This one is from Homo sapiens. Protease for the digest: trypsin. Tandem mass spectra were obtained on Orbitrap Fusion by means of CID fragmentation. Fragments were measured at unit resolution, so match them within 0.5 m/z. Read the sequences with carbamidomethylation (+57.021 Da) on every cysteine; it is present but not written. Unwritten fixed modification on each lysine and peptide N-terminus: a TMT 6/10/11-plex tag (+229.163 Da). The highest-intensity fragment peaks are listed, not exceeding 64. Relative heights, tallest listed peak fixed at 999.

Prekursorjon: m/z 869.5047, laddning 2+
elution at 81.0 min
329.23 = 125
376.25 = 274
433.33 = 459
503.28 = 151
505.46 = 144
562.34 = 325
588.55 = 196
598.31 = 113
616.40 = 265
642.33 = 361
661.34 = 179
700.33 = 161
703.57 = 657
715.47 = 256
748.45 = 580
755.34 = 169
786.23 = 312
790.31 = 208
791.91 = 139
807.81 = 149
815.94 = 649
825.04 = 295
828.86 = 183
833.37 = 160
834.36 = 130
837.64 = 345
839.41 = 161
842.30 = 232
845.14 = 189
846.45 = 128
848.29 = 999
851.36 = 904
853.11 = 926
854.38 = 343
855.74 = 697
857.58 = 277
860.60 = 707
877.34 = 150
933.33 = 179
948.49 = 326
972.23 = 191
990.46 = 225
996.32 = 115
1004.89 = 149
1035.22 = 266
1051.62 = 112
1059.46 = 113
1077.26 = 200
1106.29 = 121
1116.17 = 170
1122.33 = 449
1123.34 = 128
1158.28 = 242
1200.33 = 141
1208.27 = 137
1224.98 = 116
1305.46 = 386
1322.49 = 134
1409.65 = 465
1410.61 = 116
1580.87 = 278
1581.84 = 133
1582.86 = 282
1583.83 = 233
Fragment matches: {"376.25": "y1 +K", "433.33": "y2 +G", "562.34": "y3 +E", "661.34": "y4 +V", "748.45": "y5 +S", "948.49": "y7 +SL", "1122.33": "y9 +SS", "1322.49": "y11 +SL", "1409.65": "y12 +S", "329.23": "b1 +V", "503.28": "b3 +SS", "616.40": "b4 +L", "703.57": "b5 +S", "790.31": "b6 +S", "877.34": "b7 +S", "990.46": "b8 +L", "1305.46": "b11 +SVE", "598.31": "b4-H2O", "1059.46": "b9-H2O", "860.60": "p-H2O++", "1123.34": "y9 iso1", "1410.61": "y12 iso1"}
Call: VSSLSSSLSVEGK, probability 0.99
Elemental formula: C69[13C]8H134N16[15N]2O26 | Monoisotopic mass: 1736.9926 Da | Mass error: +1.3 ppm | Share of listed intensity explained: 36% | Protein: Transcription factor Gibbin (AHDC1, Q5TGY3) | Position in protein: 495-507 | Species: Homo sapiens